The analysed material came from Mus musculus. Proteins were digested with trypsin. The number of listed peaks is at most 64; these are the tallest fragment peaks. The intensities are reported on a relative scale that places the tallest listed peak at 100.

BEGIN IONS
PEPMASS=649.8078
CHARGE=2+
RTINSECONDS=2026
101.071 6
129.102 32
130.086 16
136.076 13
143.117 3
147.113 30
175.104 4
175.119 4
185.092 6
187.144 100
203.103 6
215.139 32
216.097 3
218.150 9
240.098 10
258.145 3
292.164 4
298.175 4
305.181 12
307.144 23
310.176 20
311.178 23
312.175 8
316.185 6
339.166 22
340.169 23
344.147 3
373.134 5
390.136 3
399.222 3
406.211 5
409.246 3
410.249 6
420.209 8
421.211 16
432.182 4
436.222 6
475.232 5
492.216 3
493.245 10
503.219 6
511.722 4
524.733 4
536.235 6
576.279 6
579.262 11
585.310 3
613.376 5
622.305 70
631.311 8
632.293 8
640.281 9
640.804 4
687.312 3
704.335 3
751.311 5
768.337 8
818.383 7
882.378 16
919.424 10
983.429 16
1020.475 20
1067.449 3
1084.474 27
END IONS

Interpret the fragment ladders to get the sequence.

A neutral mass of 1297.601 Da follows from the precursor at m/z 649.8078 with charge 2+.

The y-ion series, read from the C-terminus, with a start of 19.018 (water plus a proton):
y1 147.113: +128.095 = K
y2 307.144: +160.031 = C(+57.02)
y3 406.211: +99.067 = V
y4 493.245: +87.034 = S
y5 640.281: +147.036 = M(+15.99)
y6 768.337: +128.056 = Q
y7 882.378: +114.041 = N
y8 983.429: +101.051 = T
y9 1084.474: +101.045 = T
Mass difference, last y ion to MH+: 214.13 = possibly L/I + T (order not shown)

b-ion ladder, read starting at the N-terminus, from a single proton (1.007):
b2 215.139: +214.132 = possibly L/I + T (order not shown)
b3 316.185: +101.046 = T

These steps get as far as [214.132]TTNQM(ox)SVC(cam)K, leaving the gaps open.

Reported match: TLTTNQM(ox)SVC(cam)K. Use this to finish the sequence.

214.132 Da is TL, whose residues add up to 214.132.
Whole peptide: calculated 1297.601 Da, measured 1297.601.

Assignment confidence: 0.99
What each peak is:
187.144 a2
215.139 b2
129.102 y1-18
147.113 y1
1084.474 y9
307.144 y2
1020.475 y9-64
882.378 y7
130.086 y1-17
983.429 y8
919.424 y8-64
493.245 y4
640.281 y5
768.337 y6
818.383 y7-64
101.071 imm(Q)
185.092 internal TT-18
576.279 y5-64
203.103 internal TT
316.185 b3
406.211 y3
751.311 y6-17
475.232 y4-18
298.175 b3-18
640.804 p-18^2+
1067.449 y9-17
492.216 y8^2+
704.335 y6-64
399.222 b4-18
216.097 internal TN